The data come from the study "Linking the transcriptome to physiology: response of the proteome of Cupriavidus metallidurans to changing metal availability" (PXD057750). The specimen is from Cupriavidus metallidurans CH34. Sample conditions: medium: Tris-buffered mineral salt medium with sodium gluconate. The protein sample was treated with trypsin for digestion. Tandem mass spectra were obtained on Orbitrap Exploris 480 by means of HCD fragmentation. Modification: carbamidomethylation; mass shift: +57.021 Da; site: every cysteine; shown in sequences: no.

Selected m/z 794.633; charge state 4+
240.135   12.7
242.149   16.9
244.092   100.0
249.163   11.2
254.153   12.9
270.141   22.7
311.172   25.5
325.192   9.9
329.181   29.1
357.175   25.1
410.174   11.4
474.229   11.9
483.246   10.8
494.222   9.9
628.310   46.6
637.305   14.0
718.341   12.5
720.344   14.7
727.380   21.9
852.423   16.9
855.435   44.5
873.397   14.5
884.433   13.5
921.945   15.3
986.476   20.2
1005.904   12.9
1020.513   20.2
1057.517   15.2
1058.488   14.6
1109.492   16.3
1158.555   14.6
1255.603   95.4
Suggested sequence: DAGLPVNYYTYYAATTGVPTAMGASGAEHVK [very likely, 90%]
Modified residues: none
Molecular formula: C142H211N35O46S
Explained intensity: 66%
Bond coverage: 8 of 30
Neutral mass: 3174.503 Da
Order taken from the database: D1-G3, P5-V18, G23-A24, S25-K31
Fragment assignments: 242.149 (int(AGL)), 244.092 (b3+), 254.153 (int(GVP)), 311.172 (int(PVN)), 329.181 (a4+), 357.175 (b4+), 628.310 (y13++), 637.305 (int(PVNYY)), 727.380 (y7+), 855.435 (y9+), 986.476 (y10+), 1057.517 (y11+), 1158.555 (y12+), 1255.603 (y13+)